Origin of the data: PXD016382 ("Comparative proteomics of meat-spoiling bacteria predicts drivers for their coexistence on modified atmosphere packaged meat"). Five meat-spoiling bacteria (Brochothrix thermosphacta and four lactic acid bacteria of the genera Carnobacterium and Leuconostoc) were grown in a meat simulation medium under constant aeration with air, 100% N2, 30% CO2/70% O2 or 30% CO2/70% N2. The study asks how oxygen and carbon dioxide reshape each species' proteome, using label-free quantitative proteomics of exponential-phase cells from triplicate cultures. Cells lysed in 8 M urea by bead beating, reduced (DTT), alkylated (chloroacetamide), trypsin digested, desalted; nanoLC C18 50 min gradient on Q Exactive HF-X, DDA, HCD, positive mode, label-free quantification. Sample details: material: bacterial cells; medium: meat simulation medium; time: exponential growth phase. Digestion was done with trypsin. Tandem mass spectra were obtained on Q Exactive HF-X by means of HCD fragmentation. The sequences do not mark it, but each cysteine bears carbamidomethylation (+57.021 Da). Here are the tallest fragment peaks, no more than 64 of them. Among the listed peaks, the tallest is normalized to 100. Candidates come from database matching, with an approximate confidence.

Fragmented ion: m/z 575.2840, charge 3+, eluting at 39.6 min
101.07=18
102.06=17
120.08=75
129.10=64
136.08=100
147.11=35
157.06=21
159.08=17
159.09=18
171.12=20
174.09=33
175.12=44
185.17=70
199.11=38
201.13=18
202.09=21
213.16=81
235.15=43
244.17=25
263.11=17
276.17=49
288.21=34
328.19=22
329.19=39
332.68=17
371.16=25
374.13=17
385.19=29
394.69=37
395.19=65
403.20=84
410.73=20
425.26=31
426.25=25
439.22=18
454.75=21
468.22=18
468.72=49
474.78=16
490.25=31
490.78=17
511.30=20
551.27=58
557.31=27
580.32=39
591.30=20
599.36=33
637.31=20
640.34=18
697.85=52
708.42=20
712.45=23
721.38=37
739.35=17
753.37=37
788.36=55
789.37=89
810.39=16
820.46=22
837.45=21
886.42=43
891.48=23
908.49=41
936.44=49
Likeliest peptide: NSQDEEIAEKYELR (firm)
Modified residues: none
Elemental formula: C72H114N20O29
Intensity explained: 27%
Backbone bonds with an ion: 10 of 13
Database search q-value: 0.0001
Protein match: Peptide deformylase (defB, A0A1D2K9P2)
Position in protein: 43-56
Organism: Brochothrix thermosphacta
Precursor neutral mass: 1722.830 Da
Order taken from the database: N1-S2, Y11-E12
Marked peaks:
* 101.07 = imm. Q
* 102.06 = imm. E
* 136.08 = imm. Y
* 174.09 = a2
* 175.12 = y1
* 202.09 = b2
* 288.21 = y2
* 374.13 = int(DEE)
* 410.73 = y6-NH3 2+
* 454.75 = y7 2+
* 511.30 = y8 2+
* 580.32 = y4
* 640.34 = y10 2+
* 697.85 = y11 2+
* 708.42 = y5
* 753.37 = y12-NH3 2+
* 837.45 = y6
* 891.48 = y7-NH3
* 908.49 = y7